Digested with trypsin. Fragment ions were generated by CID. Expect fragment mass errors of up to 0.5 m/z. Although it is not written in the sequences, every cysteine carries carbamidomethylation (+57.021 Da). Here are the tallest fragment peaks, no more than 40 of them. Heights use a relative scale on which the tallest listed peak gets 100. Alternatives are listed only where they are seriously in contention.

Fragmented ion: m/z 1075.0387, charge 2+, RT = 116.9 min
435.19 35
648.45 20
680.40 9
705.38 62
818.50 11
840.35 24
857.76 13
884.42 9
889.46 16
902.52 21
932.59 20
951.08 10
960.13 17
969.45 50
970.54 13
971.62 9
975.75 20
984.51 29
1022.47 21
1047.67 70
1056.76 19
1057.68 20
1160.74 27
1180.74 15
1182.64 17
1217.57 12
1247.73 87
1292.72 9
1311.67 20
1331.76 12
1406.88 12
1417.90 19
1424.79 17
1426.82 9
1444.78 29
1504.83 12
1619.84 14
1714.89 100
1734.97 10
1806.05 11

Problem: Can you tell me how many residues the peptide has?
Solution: Peptide length = 21 residues.

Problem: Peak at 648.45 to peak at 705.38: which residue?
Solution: Observed difference: 56.93. Matching residue: glycine (G). Residue mass: 57.02.

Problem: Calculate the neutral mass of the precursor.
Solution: From (m/z − 1.00728) × 2 we get 2148.063 Da.

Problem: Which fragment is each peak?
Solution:
y4	435.19
y6	648.45
y7	705.38
y8	818.50
y9	932.59
y10	1047.67
y11	1160.74
y12	1247.73
y14	1417.90
y15	1504.83
y16	1619.84
y17	1734.97
y18	1806.05
y19^2	960.13
b9	902.52
b12	1217.57
b13	1331.76
b14	1444.78
b17	1714.89
y19-H2O^2	951.08
b9-H2O	884.42
b14-H2O	1426.82

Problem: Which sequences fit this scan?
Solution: MVIADDSGLSIDNLGGRPGVY
Probability correct: 99%

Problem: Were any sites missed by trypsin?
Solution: Missed cleavages: none.

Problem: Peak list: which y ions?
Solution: y4, y6, y7, y8, y9, y10, y11, y12, y14, y15, y16, y17, y18 and y19.